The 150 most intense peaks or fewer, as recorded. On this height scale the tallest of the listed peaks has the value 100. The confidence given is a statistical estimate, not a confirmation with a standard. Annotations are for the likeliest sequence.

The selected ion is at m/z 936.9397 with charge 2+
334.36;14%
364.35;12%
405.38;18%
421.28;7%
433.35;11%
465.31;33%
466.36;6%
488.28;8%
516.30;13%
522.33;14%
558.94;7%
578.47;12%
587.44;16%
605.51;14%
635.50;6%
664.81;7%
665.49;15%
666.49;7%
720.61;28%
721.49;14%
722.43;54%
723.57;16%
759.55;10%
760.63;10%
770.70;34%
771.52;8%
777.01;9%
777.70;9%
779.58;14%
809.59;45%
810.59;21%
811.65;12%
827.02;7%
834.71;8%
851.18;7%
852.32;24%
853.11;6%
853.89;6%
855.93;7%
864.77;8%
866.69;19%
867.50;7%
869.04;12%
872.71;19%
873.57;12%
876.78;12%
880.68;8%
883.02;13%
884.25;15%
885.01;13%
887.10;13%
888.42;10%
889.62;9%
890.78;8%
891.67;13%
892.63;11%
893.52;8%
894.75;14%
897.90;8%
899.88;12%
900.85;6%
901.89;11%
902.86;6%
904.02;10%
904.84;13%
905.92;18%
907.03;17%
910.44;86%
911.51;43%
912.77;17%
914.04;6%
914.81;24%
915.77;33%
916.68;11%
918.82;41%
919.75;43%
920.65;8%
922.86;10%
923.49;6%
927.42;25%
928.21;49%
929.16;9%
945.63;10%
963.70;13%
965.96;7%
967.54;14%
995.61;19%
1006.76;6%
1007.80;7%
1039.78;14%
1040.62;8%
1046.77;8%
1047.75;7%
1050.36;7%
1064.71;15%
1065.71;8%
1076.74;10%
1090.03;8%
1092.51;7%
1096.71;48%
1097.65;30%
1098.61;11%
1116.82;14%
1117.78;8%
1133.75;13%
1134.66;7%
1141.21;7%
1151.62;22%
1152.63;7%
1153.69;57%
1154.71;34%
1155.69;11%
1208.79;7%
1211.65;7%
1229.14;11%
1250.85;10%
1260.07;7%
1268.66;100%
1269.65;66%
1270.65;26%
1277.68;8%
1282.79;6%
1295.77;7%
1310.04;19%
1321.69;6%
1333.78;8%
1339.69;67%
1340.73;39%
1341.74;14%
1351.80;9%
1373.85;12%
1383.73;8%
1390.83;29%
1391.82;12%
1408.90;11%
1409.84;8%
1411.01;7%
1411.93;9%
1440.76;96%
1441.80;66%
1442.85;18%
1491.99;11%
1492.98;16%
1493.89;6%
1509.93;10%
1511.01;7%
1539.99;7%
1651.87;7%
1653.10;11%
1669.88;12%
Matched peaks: 334.36 b3, 364.35 y3, 405.38 a4, 433.35 b4, 465.31 y4, 466.36 y4 M+1, 516.30 b5-H2O, 578.47 y5, 587.44 b6-H2O, 605.51 b6, 665.49 y6, 666.49 y6 M+1, 720.61 b7, 721.49 b7 M+1, 722.43 y7, 723.57 y7 M+1, 759.55 b8-H2O, 770.70 y15²⁺, 809.59 y8, 810.59 y8 M+1, 880.68 y17²⁺, 910.44 y9, 911.51 y9 M+1, 928.21 p-H2O²⁺, 945.63 b9-H2O, 963.70 b9, 1064.71 b10, 1065.71 b10 M+1, 1096.71 y10, 1097.65 y10 M+1, 1151.62 b11, 1152.63 b11 M+1, 1153.69 y11, 1154.71 y11 M+1, 1208.79 b12, 1268.66 y12, 1269.65 y12 M+1, 1277.68 b13-H2O, 1295.77 b13, 1321.69 y13-H2O, 1339.69 y13, 1340.73 y13 M+1, 1390.83 b14-H2O, 1391.82 b14-H2O M+1, 1408.90 b14, 1409.84 b14 M+1, 1440.76 y14, 1441.80 y14 M+1, 1509.93 b15, 1511.01 b15 M+1, 1651.87 b16-H2O, 1669.88 b16
Candidates, best first:
#1 LGYVTADGE(+57.02)TSGSITC(+57.02)GK, probability 0.40
#2 LGYVTAD(+57.02)GETSGSITC(+57.02)GK, probability 0.35
Positional isomers that this scan does not fully resolve.

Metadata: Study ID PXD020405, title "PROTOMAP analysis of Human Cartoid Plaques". Sample species: Homo sapiens. Sample conditions: material: carotid atherosclerotic plaque tissue; clinical group: carotid atherosclerosis; method: SDS-PAGE in-gel tryptic digest, label-free LC-MS/MS; fraction: gel band 3. The digesting enzyme was trypsin. MS/MS fragmentation: CID. Expect fragment mass errors of up to 0.5 m/z.